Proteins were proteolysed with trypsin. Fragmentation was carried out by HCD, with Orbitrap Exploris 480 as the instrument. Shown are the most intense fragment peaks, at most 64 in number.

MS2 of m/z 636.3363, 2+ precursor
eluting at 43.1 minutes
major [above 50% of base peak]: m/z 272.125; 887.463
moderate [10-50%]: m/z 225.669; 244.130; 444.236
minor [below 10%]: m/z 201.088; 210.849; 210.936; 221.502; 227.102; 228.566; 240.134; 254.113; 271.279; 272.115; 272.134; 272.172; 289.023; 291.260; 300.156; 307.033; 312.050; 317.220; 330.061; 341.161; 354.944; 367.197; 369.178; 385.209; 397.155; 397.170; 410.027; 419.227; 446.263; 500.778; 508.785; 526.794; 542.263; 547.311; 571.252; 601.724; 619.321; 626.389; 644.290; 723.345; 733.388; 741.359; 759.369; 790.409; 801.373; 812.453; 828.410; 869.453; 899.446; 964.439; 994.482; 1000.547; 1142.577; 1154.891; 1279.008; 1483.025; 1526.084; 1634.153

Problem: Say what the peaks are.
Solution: a3 244.130, b3-H2O 254.113, b3 272.125, int EGL 300.156, y3 317.220, int PGW 341.161, y6++ 367.197, b4 385.209, y8++ 444.236, y4 446.263, y9++ 500.778, y5 547.311, int PGWTE 571.252, y6 733.388, y7 790.409, y8-H2O 869.453, y8 887.463, y9 1000.547

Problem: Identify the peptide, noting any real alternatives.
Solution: DGVIPGWTEGLK
Estimated probability: 99%
Alternatives: -

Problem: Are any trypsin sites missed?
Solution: No.

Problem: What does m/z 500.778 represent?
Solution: That peak, m/z 500.778, is y9++: the last 9 residues (IPGWTEGLK), charge 2+.